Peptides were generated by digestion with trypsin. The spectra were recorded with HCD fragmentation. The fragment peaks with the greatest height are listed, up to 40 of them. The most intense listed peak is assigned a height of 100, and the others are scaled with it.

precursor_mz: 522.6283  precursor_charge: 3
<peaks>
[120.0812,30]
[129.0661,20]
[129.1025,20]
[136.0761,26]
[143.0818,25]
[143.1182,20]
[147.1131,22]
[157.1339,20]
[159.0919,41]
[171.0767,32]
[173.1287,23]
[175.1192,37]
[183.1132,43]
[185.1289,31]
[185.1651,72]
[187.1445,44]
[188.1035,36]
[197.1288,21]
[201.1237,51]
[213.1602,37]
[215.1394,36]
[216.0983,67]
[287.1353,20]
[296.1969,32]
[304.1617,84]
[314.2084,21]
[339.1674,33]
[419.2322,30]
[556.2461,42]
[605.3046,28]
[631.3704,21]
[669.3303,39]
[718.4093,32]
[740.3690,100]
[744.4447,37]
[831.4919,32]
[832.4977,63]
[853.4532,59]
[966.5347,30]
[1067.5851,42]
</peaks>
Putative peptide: NTALVTLIALHDER
Confidence: almost certain
Molecular formula: C68H116N20O22 | Calculated monoisotopic mass: 1564.8573 Da | Mass error: +3.7 ppm | Share of listed intensity explained: 42% | Cleavages seen: 10 of 13 | Precursor neutral mass: 1564.863 Da
Fragment annotation: 175.1192 y1, 188.1035 a2, 216.0983 b2, 287.1353 b3, 296.1969 int LVT-18, 304.1617 y2, 314.2084 int LVT, 556.2461 y4, 631.3704 y11-18^2, 669.3303 y5, 740.3690 y6, 853.4532 y7, 966.5347 y8, 1067.5851 y9